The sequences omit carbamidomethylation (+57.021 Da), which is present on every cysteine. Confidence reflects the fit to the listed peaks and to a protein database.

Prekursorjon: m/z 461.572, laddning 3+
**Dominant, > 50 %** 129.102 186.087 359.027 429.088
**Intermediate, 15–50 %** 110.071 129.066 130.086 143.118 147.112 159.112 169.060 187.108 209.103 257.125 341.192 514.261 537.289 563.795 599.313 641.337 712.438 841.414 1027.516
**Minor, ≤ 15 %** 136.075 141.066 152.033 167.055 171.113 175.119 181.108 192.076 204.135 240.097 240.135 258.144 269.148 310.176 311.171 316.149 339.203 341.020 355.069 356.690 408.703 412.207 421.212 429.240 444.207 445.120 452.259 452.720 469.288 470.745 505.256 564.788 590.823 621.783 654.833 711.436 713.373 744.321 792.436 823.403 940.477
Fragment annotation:
* 147.11 = y1
* 204.14 = y2
* 341.19 = y3
* 469.29 = y4
* 641.34 = y6
* 356.69 = y7 2+
* 841.41 = y8
* 421.21 = y8 2+
* 940.48 = y9
* 470.75 = y9 2+
* 1027.52 = y10
* 514.26 = y10 2+
* 563.80 = y11 2+
* 599.31 = y12 2+
* 186.09 = b2
* 257.13 = b3
* 129.10 = y1-H2O
* 130.09 = y1-NH3
* 187.11 = y2-NH3
* 452.26 = y4-NH3
* 823.40 = y8-H2O
* 412.21 = y8-H2O 2+
* 505.26 = y10-H2O 2+
* 654.83 = y13-NH3 2+
* 169.06 = b2-NH3
* 240.10 = b3-NH3
* 129.07 = internal-AG
* 143.12 = internal-AV-CO
* 171.11 = internal-AV
* 240.14 = internal-AVS-H2O
* 258.14 = internal-AVS
* 316.15 = internal-SVE
* 110.07 = imm(H)
Likeliest peptide: GQAVSVEAGDKHGK 0.99
Modifications: none | Chemical formula: C57H95N19O21 | Theoretical neutral mass: 1381.6950 Da | Order not shown by the fragments: G1-Q2, G9-D10

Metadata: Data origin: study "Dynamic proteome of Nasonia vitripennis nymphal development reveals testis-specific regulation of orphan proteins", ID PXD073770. The sample originates from Nasonia vitripennis. Digestion protease: trypsin. The data come from Q Exactive HF.